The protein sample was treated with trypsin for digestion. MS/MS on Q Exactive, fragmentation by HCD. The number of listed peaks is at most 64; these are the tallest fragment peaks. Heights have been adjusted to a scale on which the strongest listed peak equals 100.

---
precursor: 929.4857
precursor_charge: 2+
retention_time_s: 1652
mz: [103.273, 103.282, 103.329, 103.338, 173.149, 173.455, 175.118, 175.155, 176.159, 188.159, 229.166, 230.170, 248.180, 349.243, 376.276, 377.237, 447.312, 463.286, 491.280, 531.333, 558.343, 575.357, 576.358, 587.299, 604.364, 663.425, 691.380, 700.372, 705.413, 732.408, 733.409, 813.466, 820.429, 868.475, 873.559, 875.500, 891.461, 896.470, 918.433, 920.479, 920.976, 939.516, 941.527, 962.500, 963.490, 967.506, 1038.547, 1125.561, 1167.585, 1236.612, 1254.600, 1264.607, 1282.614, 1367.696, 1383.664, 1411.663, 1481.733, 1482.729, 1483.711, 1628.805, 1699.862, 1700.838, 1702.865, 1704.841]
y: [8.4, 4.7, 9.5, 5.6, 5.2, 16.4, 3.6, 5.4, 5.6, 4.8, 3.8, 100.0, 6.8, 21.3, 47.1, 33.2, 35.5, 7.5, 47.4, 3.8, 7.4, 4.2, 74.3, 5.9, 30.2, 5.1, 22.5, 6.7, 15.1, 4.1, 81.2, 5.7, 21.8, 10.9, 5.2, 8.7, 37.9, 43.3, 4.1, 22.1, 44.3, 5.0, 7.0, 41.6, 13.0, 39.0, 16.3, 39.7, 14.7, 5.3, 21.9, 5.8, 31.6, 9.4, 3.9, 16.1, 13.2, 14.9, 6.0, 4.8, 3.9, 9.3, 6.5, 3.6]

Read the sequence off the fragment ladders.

At charge 2+, a precursor m/z of 929.4857 gives a neutral mass of 1856.957 Da.

We read the y series from the C-terminus, starting from water plus a proton (19.018):
y1 376.276: +357.258 = K(+229.16)
y2 447.312: +71.036 = A
y3 576.358: +129.046 = E
y4 691.380: +115.022 = D
y5 820.429: +129.049 = E
y6 891.461: +71.032 = A
y7 962.500: +71.039 = A
y8 1125.561: +163.061 = Y
y9 1254.600: +129.039 = E
y10 1367.696: +113.096 = L/I
y11 1481.733: +114.037 = N
Taking the last y ion from MH+ leaves 376.23 = F with the terminal +229.16

b ladder from the N-terminus, baseline proton = 1.007:
b1 377.237: +376.230 = F with the terminal +229.16
b2 491.280: +114.043 = N
b3 604.364: +113.084 = L/I
b4 733.409: +129.045 = E
b5 896.470: +163.061 = Y
b6 967.506: +71.036 = A
b7 1038.547: +71.041 = A
b8 1167.585: +129.038 = E
b9 1282.614: +115.029 = D
b10 1411.663: +129.049 = E
Gap between the last b ion and the whole peptide (MH+, less water): 428.29 = a gap that fits A + K(+229.16) (order open)

So the match is [+229.1629]-FNLEYAAEDEAK[+229.1629], and its mass works out to 1856.956 Da. The steps do not tell L from I, so the letters chosen there are not shown by the ladders.

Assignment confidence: 99%
Assigned peaks: 230.17 is intact tag; 349.24 is a1; 376.28 is y1; 377.24 is b1; 447.31 is y2; 463.29 is a2; 491.28 is b2; 558.34 is y3-H2O; 576.36 is y3; 604.36 is b3; 691.38 is y4; 705.41 is a4; 733.41 is b4; 820.43 is y5; 868.48 is a5; 891.46 is y6; 896.47 is b5; 920.48 is precursor-H2O²⁺; 920.98 is precursor-NH3²⁺; 939.52 is a6; 962.50 is y7; 967.51 is b6; 1038.55 is b7; 1125.56 is y8; 1167.59 is b8; 1254.60 is y9; 1264.61 is b9-H2O; 1282.61 is b9; 1367.70 is y10; 1383.66 is a10; 1411.66 is b10; 1481.73 is y11; 1482.73 is y11 13C